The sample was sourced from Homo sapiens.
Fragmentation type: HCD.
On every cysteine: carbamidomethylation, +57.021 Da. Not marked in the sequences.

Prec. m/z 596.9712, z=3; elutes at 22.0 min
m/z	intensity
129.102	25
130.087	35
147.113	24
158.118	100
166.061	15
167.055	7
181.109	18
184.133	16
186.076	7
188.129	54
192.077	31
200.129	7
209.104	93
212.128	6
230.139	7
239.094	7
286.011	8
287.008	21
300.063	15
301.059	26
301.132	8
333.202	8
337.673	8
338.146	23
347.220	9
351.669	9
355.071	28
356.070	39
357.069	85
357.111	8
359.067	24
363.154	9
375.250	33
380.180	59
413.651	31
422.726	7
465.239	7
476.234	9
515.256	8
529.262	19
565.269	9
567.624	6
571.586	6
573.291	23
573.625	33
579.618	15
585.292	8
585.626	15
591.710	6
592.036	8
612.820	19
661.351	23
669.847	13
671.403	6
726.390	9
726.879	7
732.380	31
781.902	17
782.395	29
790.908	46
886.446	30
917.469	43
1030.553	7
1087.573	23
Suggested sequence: AHEINHGIGQAGKEAEK - 99%
Modifications: none | Formula: C75H121N25O26 | Precursor error: +0.2 ppm | Matched intensity: 47% | Bond coverage: 13 of 16 | Protein: Suprabasin (SBSN, Q6UWP8) | Residues: 98-114 | Organism: Homo sapiens | Neutral mass: 1787.892 Da | Residues whose order the peaks leave open: G12-K13, E14-E16
Matched peaks:
mz,ion
129.102,y1-H2O
130.087,y1-NH3
147.113,y1
181.109,a2
209.104,b2
338.146,b3
351.669,b6^2
380.180,b7^2
465.239,b9^2
476.234,y4
529.262,b10^2
565.269,b5
573.291,y16^3
573.625,y16^3 13C
612.820,y12^2
661.351,y6
669.847,y13^2
726.390,y14^2
732.380,y7
781.902,y15-H2O^2
782.395,y15-NH3^2
790.908,y15^2
917.469,y9
1030.553,y10
1087.573,y11